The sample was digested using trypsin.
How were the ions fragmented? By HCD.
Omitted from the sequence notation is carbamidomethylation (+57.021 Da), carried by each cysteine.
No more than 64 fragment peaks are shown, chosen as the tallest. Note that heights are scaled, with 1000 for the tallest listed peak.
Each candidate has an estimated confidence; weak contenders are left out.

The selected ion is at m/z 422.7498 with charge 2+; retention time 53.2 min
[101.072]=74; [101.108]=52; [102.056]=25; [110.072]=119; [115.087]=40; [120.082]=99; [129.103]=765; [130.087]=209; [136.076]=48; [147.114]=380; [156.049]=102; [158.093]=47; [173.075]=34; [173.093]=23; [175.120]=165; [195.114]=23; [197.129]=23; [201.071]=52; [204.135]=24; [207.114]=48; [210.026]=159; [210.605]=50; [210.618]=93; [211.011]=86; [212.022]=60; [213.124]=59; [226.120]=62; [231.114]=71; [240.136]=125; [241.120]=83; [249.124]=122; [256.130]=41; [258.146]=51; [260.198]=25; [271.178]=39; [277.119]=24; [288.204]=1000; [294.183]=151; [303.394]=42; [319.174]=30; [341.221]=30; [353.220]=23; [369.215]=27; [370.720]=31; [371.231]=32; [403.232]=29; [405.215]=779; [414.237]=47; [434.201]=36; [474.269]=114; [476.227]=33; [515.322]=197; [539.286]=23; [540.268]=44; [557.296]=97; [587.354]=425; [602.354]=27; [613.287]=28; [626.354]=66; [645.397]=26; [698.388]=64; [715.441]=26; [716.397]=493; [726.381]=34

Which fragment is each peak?
101.108 a1+, 102.056 imm(E), 158.093 y1-NH3+, 175.120 y1+, 213.124 b4-NH3++, 240.136 b2-H2O+, 241.120 b2-NH3+, 258.146 b2+, 271.178 y2-NH3+, 288.204 y2+, 294.183 y5++, 353.220 b3-H2O+, 371.231 b3+, 403.232 y3+, 414.237 precursor-NH3++, 474.269 y4+, 539.286 b5-H2O+, 540.268 b5-NH3+, 557.296 b5+, 587.354 y5+, 698.388 y6-H2O+, 716.397 y6+

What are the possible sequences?
KEIADLR (confidence 0.99)

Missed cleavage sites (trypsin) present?
1 (after K1).

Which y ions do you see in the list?
y1, y2, y3, y4, y5 and y6.

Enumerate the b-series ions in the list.
b2, b3 and b5.

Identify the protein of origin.
Heat shock 70 kDa protein cognate 5 (Hsc70-5, P29845), residues 613 to 619.